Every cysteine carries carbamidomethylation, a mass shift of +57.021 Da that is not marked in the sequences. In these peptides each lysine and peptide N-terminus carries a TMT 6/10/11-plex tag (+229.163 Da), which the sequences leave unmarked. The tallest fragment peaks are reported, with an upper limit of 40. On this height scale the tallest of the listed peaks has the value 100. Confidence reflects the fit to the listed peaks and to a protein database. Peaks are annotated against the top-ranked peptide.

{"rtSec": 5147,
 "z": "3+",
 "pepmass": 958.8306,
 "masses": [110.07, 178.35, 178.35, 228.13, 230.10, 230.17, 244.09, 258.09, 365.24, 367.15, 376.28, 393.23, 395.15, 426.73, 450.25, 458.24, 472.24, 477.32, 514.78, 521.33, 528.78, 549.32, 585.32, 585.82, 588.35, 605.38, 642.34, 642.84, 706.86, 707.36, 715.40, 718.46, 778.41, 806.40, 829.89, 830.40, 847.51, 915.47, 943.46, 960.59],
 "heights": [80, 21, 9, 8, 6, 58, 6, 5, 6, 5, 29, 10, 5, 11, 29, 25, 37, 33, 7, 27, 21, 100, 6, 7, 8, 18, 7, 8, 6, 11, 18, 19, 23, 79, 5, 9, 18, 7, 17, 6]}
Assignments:
- imm H, 110.07
- internal LN, 228.13
- internal PC-CO, 230.10
- tag ion, 230.17
- internal NE, 244.09
- internal PC, 258.09
- a1+, 365.24
- y1+, 376.28
- b1+, 393.23
- internal PCH, 395.15
- b2+, 450.25
- b6++, 472.24
- y2+, 477.32
- a3+, 521.33
- b7++, 528.78
- b3+, 549.32
- b8++, 585.32
- b8++ 13C, 585.82
- y3-NH3+, 588.35
- y3+, 605.38
- b9++, 642.34
- b9++ 13C, 642.84
- b10++, 706.86
- y4+, 718.46
- a5+, 778.41
- b5+, 806.40
- b12++, 829.89
- b12++ 13C, 830.40
- y5+, 847.51
- a6+, 915.47
- b6+, 943.46
- y6+, 960.59
First choice: YGVPCHLLNEMDAANIELQTK
Assignment confidence: high, 99%
Other candidates: none
Modifications: only the fixed ones; Calculated monoisotopic mass: 2873.4821 Da; Bonds covered: 16 of 20; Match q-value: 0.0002; Protein: Ubiquitin carboxyl-terminal hydrolase 40 (USP40, Q9NVE5); Neutral mass: 2873.470 Da

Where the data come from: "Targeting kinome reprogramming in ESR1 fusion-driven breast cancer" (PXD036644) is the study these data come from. Species in the dataset: Homo sapiens and Mus musculus. Experimental condition: material: patient-derived xenograft tumor; clinical group: ER-positive breast cancer; fraction: 04. The enzyme used for digestion was trypsin. Recorded with HCD fragmentation (instrument: LTQ Orbitrap).